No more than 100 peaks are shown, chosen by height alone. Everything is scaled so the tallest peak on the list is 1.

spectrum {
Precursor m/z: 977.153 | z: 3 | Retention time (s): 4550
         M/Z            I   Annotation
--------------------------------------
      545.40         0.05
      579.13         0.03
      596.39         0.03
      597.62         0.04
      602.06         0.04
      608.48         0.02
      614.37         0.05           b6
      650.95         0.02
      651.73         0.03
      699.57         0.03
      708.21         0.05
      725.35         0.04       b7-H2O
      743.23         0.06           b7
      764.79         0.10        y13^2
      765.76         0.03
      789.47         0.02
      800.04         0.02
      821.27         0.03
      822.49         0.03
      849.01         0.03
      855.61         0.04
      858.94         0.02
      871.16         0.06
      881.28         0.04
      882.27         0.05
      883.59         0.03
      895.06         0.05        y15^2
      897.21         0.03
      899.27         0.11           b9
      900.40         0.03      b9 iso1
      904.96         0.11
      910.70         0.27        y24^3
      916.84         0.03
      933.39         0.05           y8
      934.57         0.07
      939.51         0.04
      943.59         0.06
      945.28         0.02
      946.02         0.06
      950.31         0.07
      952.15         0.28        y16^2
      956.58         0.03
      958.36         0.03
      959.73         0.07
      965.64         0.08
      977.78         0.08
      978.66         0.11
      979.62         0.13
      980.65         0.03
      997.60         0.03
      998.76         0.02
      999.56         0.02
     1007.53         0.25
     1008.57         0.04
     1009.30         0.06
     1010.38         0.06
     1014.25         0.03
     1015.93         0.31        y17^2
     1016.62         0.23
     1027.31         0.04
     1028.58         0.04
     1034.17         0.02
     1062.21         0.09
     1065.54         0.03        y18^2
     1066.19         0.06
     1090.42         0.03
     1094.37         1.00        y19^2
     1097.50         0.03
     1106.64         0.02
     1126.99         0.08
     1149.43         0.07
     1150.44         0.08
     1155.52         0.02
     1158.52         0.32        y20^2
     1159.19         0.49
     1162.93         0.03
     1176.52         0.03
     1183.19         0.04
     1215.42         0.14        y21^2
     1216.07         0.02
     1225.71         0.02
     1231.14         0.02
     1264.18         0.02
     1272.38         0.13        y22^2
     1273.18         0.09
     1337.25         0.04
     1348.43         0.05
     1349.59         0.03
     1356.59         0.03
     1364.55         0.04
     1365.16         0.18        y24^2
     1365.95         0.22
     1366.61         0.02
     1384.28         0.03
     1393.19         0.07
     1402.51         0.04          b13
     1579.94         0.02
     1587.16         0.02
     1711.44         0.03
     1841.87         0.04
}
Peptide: TVGENIEGVQNM[+15.9949]NPEVIRPVENPYSK
ID confidence: high, 99%
Formula: C125H201N35O44S
Monoisotopic mass: 2928.4287 Da
Share of listed intensity explained: 41%
Bond coverage: 11 of 25
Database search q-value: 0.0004
Source protein: Dihydroxy-acid dehydratase (ilvD, A0A4P9C8D8)
Protein positions: 344-369
Organism: Eubacterium maltosivorans

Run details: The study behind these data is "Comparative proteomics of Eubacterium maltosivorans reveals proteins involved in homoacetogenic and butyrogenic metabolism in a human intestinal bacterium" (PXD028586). The sample material stems from Eubacterium maltosivorans. Sample conditions: material: cells; time: late exponential phase. The digestion used trypsin. Instrument used: LTQ Orbitrap. Fragmentation used: CID. Expect fragment mass errors of up to 0.5 m/z.